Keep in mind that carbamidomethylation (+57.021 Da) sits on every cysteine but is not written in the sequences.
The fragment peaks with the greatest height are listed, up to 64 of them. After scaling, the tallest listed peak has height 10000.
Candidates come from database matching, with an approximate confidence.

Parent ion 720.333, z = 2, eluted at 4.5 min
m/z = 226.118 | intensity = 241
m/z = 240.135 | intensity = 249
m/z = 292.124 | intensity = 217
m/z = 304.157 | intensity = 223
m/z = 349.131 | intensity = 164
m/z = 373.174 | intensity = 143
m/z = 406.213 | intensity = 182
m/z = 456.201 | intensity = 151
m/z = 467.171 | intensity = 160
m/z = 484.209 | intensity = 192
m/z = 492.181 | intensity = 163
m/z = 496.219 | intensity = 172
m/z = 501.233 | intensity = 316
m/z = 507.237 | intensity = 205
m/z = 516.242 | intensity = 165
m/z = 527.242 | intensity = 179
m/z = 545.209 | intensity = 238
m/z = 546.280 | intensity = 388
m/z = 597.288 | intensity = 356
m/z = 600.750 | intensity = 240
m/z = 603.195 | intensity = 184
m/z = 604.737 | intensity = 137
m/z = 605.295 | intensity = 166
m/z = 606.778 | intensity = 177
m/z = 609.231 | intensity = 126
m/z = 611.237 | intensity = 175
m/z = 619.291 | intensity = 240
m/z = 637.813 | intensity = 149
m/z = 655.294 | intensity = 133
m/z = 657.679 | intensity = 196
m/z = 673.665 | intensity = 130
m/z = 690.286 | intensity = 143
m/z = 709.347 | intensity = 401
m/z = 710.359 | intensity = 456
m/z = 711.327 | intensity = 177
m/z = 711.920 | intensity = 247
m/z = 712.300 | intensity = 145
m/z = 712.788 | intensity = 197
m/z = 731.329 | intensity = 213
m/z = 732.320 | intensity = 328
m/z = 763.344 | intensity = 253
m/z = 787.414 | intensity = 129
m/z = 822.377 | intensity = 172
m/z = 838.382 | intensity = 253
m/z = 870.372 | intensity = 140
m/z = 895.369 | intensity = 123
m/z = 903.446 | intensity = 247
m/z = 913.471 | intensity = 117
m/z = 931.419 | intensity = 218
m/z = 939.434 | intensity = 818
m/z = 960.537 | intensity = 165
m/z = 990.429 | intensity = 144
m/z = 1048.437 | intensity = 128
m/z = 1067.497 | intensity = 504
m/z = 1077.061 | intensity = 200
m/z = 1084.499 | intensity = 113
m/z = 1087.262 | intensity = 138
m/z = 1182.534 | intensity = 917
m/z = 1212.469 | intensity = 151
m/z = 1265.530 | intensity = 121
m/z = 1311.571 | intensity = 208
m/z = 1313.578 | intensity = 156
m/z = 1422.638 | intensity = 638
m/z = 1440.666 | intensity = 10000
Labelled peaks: 304.157 y2+, 546.280 y4+, 709.347 y5+, 838.382 y6+, 939.434 y7+, 1067.497 y8+, 1182.534 y9+, 1311.571 y10+, 373.174 b3+, 501.233 b4+, 731.329 b6+, 1265.530 b10+, 240.135 b2-H2O+, 484.209 b4-NH3+, 990.429 b8-NH3+, 711.327 precursor-H2O++
Candidate sequences: {"KEDQTEYLEER": "99%"}
Share of listed intensity explained: 21%; Bonds covered: 9 of 10; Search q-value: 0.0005; Cleavage: one end was not made by the enzyme

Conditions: The sample was prepared from Mus musculus. Sample conditions: material: sperm; genotype: Lrrc23 knockout; extract: urea lysate, trypsin digest. Digestion of the proteins employed trypsin. Source instrument: timsTOF Pro.